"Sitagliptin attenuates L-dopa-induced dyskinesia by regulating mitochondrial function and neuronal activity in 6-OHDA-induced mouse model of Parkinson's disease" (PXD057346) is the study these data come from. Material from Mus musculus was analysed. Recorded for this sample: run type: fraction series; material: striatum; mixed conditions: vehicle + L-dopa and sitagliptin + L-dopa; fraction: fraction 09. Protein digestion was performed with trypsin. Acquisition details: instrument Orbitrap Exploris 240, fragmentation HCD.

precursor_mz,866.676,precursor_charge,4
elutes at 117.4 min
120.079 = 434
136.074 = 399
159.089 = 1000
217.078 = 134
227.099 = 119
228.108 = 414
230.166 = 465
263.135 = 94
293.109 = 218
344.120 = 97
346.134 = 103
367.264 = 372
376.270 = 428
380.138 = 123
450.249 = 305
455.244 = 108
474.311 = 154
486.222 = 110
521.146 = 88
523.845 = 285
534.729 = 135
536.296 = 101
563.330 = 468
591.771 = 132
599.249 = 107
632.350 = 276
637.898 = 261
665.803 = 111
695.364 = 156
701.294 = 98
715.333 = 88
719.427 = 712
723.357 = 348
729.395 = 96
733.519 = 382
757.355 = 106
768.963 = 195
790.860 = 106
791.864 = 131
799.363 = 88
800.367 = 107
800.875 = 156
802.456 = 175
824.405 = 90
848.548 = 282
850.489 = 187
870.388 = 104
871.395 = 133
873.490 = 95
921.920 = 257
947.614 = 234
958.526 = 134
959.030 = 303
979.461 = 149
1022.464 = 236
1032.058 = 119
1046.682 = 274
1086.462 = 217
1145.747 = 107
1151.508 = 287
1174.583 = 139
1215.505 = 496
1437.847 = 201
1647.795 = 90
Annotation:
376.270,y1
733.519,y2
367.264,y2^2
848.548,y3
947.614,y4
474.311,y4^2
1046.682,y5
523.845,y5^2
1145.747,y6
637.898,y7^2
1437.847,y8
719.427,y8^2
768.963,y9^2
850.489,y10^2
958.526,y12^2
1032.058,y13^2
450.249,b2
563.330,b3
723.357,b4
870.388,b5
1086.462,b7
1215.505,b8
1022.464,b7-CH4SO
1151.508,b8-CH4SO
695.364,a4
217.078,int. TD
263.135,int. YV
293.109,int. EY
380.138,int. SEY
120.079,imm(F)
136.074,imm(Y)
159.089,imm(W)
230.166,whole tag
959.030,y12^2+i
Interpretation: [+229.1629]-GYLC[+57.0215]M[+15.9949]TDEWFSEYVYEVVVDK[+229.1629]K[+229.1629] (very strong, 99%)
Modified residues: a TMT 6/10/11-plex tag on the N-terminus, carbamidomethylation on C4, oxidation on M5, a TMT 6/10/11-plex tag on K21 and a TMT 6/10/11-plex tag on K22
Molecular formula: C151[13C]12H242N29[15N]3O46S2
Calculated mass: 3462.7336 Da
Explained intensity: 72%
Backbone bonds with an ion: 18 of 21
Species: Mus musculus
Measured neutral mass: 3462.675 Da
Order taken from the database: G1-Y2, T6-D7, S11-E12